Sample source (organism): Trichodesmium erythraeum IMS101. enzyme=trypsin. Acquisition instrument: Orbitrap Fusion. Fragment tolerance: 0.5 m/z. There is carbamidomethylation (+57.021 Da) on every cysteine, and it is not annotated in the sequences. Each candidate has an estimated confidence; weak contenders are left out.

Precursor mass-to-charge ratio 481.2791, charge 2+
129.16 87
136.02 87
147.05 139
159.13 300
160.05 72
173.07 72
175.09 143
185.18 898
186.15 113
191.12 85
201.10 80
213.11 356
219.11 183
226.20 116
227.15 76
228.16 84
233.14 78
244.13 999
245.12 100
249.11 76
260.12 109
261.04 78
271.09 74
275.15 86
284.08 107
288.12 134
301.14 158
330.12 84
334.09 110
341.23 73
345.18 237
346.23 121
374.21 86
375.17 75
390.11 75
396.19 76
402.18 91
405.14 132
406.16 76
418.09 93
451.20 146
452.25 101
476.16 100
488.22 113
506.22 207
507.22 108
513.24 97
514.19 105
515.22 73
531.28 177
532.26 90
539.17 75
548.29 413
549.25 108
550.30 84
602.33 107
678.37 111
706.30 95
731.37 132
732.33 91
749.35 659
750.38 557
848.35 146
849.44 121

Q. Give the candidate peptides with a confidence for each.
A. IVAFWTPK
Reliability: very high

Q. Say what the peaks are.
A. 147.05 y1+, 244.13 y2+, 345.18 y3+, 531.28 y4+, 678.37 y5+, 749.35 y6+, 848.35 y7+, 213.11 b2+, 284.08 b3+, 129.16 y1-H2O+, 226.20 y2-H2O+, 513.24 y4-H2O+, 514.19 y4-NH3+, 731.37 y6-H2O+, 185.18 a2+, 159.13 imm W

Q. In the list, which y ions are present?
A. y1, y2, y3, y4, y5, y6 and y7.